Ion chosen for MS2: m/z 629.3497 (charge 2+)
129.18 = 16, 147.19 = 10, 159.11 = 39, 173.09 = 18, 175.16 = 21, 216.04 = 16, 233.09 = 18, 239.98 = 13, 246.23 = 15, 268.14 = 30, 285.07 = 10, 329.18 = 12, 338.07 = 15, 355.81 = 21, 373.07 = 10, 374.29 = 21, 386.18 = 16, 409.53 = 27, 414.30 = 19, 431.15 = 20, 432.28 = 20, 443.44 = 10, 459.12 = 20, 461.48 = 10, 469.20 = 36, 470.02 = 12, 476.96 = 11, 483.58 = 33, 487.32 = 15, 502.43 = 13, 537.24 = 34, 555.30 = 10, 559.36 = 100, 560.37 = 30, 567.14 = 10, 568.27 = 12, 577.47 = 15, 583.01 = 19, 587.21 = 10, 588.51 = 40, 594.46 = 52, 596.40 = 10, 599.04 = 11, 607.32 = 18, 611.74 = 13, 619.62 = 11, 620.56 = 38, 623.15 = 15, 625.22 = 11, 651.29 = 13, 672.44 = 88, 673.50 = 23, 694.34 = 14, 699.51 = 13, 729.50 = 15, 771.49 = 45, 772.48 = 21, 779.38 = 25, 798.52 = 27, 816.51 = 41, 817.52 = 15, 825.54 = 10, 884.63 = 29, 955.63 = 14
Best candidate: TGGSALVLGAGGAAR
How sure: secure, 99%
Modifications: none
Precursor mass error: +0.9 ppm
Intensity explained: 46%
Neutral mass: 1256.685 Da
Order taken from the database: T1-G2, G11-A13
Identified fragments:
175.16	y1
246.23	y2
431.15	y5
502.43	y6
559.36	y7
672.44	y8
771.49	y9
884.63	y10
955.63	y11
159.11	b2
216.04	b3
487.32	b6
699.51	b8
414.30	y5-NH3
469.20	b6-H2O
568.27	b7-H2O
374.29	y4 or b5
620.56	parent-H2O²⁺
470.02	b6-H2O M+1
560.37	y7 M+1
673.50	y8 M+1
772.48	y9 M+1

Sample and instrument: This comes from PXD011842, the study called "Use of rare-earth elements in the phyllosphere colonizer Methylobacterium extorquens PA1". The biological material was derived from Methylorubrum extorquens PA1. Recorded for this sample: strain: PA1; material: bacterial cells; setting: in planta (Arabidopsis thaliana phyllosphere). Digestion: trypsin. Note that the data were acquired on Orbitrap Fusion with HCD fragmentation. MS2 resolution: low (0.5 m/z tolerance).